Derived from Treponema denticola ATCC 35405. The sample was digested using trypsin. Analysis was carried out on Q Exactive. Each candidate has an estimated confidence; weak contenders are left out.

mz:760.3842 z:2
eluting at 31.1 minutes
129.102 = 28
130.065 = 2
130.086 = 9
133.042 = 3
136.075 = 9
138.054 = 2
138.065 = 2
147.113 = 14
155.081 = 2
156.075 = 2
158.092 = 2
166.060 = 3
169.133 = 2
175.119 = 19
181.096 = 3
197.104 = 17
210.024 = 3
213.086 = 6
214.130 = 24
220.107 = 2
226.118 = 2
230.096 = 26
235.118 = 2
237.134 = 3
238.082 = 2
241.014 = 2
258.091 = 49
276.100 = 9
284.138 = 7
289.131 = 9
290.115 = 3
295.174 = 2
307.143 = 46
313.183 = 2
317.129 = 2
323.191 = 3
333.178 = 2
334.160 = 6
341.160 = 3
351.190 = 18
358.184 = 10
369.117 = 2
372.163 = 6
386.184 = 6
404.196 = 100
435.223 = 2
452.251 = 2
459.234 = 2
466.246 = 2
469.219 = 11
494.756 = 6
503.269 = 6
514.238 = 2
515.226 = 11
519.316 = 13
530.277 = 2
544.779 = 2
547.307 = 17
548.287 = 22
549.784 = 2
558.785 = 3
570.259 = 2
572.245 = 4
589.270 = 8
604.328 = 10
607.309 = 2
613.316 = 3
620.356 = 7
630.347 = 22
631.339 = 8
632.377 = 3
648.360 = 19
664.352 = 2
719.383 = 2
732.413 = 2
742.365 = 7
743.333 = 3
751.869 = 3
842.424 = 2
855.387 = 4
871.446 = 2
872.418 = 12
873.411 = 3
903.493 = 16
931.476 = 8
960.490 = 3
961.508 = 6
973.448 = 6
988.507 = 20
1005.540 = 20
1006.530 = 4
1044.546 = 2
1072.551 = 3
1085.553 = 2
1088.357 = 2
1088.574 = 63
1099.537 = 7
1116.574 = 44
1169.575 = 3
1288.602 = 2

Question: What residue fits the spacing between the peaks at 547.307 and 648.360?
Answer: The step is 101.053; threonine (T) has residue mass 101.048 and matches it.

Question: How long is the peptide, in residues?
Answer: Number of residues: 13.

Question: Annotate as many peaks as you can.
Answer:
m/z 147.11: y1+
m/z 307.14: y2+
m/z 404.20: y3+
m/z 589.27: y5+
m/z 872.42: y7+
m/z 973.45: y8+
m/z 1169.58: y10+
m/z 214.13: b2+
m/z 351.19: b3+
m/z 547.31: b5+
m/z 648.36: b6+
m/z 931.48: b8+
m/z 466.25: b8++
m/z 988.51: b9+
m/z 494.76: b9++
m/z 1116.57: b10+
m/z 558.79: b10++
m/z 607.31: b11++
m/z 129.10: y1-H2O+
m/z 130.09: y1-NH3+
m/z 289.13: y2-H2O+
m/z 290.12: y2-NH3+
m/z 386.18: y3-H2O+
m/z 515.23: y4-NH3+
m/z 572.25: y5-NH3+
m/z 855.39: y7-NH3+
m/z 1288.60: y11-H2O+
m/z 197.10: b2-NH3+
m/z 333.18: b3-H2O+
m/z 334.16: b3-NH3+
m/z 530.28: b5-NH3+
m/z 630.35: b6-H2O+
m/z 631.34: b6-NH3+
m/z 1099.54: b10-NH3+
m/z 549.78: b10-H2O++
m/z 323.19: a3+
m/z 519.32: a5+
m/z 903.49: a8+
m/z 1088.57: a10+
m/z 751.87: p-NH3++
m/z 226.12: int(QP)
m/z 230.10: int(PC(cam)-CO)
m/z 235.12: int(HP)
m/z 258.09: int(PC(cam))
m/z 284.14: int(PW)
m/z 341.16: int(PWG)
m/z 372.16: int(WGQ)
m/z 469.22: int(PWGQ)
m/z 133.04: C(cam) immonium

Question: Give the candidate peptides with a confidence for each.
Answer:
1) GRHPVTPWGQPC(cam)K [0.99]

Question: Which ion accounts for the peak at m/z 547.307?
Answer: Identity of m/z 547.307: b5+ - the first 5 residues (GRHPV), charge 1+.

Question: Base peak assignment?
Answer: At m/z 404.196: y3+, corresponding to the last 3 residues (PCK), charge 1+.

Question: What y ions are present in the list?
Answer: y1, y2, y3, y5, y7, y8 and y10.

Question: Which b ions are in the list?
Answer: b2, b3, b5, b6, b8, b9, b10 and b11.